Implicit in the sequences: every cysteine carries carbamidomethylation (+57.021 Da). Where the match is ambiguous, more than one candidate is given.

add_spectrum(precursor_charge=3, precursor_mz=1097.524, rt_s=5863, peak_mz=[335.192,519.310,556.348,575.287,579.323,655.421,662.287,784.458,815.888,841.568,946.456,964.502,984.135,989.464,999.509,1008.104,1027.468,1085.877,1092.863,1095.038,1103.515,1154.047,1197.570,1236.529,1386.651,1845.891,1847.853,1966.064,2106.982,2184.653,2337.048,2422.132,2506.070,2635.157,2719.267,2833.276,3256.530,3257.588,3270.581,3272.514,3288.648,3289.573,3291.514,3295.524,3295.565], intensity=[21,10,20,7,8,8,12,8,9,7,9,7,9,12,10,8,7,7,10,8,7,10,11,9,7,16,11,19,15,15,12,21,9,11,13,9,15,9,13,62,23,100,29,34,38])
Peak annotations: 335.192 = y3 +TSK | 519.310 = y5 +AI | 815.888 = y15 2+ | 989.464 = y18 2+ +SIM[Oxidation] | 1103.515 = y20 2+ +VE | 1154.047 = y21 2+ +T | 1197.570 = y22 2+ +S | 2719.267 = y25 +PDL | 1845.891 = b17 | 2106.982 = b19 +FN
Peptide: INAICPDLSTVESIM[Oxidation]NAFNDNTSTFAITSK
ID confidence: highly likely, 90%
Other candidates: nothing close
PTMs: oxidation on M15 | Elemental formula: C140H224N36O51S2 | Share of listed intensity explained: 17% | Bond coverage: 10 of 29 | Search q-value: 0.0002 | Protein match: Tail fiber protein (A0A6M4BD05) | Observed mass: 3289.550 Da | Residues whose order the peaks leave open: I1-C5, P6-L8, V11-E12, S13-M15, N16-A17, F18-N19, D20-F25, A26-I27, T28-K30

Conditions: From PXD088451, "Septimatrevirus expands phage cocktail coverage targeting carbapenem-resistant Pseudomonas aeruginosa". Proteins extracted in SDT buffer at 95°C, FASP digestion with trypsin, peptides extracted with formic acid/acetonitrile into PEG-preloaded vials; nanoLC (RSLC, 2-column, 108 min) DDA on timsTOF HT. Enzyme used for proteolysis: trypsin. Measurements were performed with timsTOF HT as the instrument.